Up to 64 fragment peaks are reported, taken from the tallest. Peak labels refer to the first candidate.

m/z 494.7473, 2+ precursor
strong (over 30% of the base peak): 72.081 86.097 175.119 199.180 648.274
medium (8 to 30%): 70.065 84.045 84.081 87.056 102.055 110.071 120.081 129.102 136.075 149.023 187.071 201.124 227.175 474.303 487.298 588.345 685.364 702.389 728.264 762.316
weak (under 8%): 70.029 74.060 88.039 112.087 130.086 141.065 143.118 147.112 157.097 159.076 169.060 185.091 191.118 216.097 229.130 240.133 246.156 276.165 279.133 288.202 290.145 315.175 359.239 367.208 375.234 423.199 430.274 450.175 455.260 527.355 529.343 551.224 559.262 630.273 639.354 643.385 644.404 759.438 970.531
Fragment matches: 175.119 (y1 +R); 290.145 (y2 +D); 450.175 (y3 +C[Carbamidomethyl]); 551.224 (y4 +T); 648.274 (y5 +P); 762.316 (y6 +N); 227.175 (b2 +LL); 199.180 (a2); 70.065 (P immonium); 74.060 (T immonium); 86.097 (L/I immonium); 87.056 (N immonium); 88.039 (D immonium); 112.087 (R-NH3 immonium)
Hits:
* LLNPTC[Carbamidomethyl]DR, confident
Monoisotopic mass: 987.4808 Da
Precursor mass error: -0.7 ppm
Explained intensity: 42%
Cleavages seen: 6 of 7
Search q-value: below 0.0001
Probably mixed in: EGVNTGALAR (2+, m/z 494.26): 187.071 (b2); 246.156 (y2); 359.239 (y3); 430.274 (y4); 487.298 (y5); 588.345 (y6); 702.389 (y7)

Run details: organism=Schistosoma mansoni. Conditions of this sample: material: male posterior third (back end); time: adult, 45 days after mouse infection; sex: male. The proteins underwent trypsin digestion.